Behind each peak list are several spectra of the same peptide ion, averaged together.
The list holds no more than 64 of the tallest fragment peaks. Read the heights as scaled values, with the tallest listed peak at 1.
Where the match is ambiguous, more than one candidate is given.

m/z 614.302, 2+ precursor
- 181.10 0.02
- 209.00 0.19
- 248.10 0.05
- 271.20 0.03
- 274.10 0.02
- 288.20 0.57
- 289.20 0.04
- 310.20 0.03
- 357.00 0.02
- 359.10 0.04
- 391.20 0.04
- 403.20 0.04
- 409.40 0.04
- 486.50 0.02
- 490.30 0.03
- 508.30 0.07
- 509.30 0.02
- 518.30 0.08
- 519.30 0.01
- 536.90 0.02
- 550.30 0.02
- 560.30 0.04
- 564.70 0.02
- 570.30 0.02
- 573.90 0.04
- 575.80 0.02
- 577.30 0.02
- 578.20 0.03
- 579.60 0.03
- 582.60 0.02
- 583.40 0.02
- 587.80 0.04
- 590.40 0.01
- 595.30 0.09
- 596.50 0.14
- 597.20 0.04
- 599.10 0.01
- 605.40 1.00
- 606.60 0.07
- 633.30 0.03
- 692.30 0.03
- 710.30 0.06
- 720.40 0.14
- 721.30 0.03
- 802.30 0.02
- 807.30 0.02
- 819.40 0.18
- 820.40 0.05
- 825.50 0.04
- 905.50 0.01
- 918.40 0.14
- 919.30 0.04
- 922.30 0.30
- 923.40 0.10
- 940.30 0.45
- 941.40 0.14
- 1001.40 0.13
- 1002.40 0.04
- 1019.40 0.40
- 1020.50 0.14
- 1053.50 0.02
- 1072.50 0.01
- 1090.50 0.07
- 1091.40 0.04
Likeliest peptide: HATVVSDDDIR (99%)
Theoretical neutral mass: 1226.5891 Da
Intensity explained: 84%
Bond coverage: 10 of 10
Organism: Schizosaccharomyces pombe
Residues the ladder does not order: none
Peak annotations: a2 at 181.10 | b2 at 209.00 | y2-NH3 at 271.20 | y2 at 288.20 | b3 at 310.20 | b4-H2O at 391.20 | y3 at 403.20 | b5-H2O at 490.30 | b5 at 508.30 | b5 M+1 at 509.30 | y4 at 518.30 | y4 M+1 at 519.30 | b6-H2O at 577.30 | b6 at 595.30 | precursor-H2O 2+ at 605.40 | y5 at 633.30 | b7-H2O at 692.30 | b7 at 710.30 | y6 at 720.40 | y6 M+1 at 721.30 | b8-H2O at 807.30 | y7 at 819.40 | y7 M+1 at 820.40 | y8 at 918.40 | y8 M+1 at 919.30 | b9-H2O at 922.30 | b9-H2O M+1 at 923.40 | b9 at 940.30 | b9 M+1 at 941.40 | y9-H2O at 1001.40 | y9 at 1019.40 | y9 M+1 at 1020.50 | b10 at 1053.50 | y10-H2O at 1072.50 | y10 at 1090.50 | y10 M+1 at 1091.40

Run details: Derived from Schizosaccharomyces pombe. The experiment used CID for fragmentation. Fragments were measured at unit resolution, so match them within 0.5 m/z.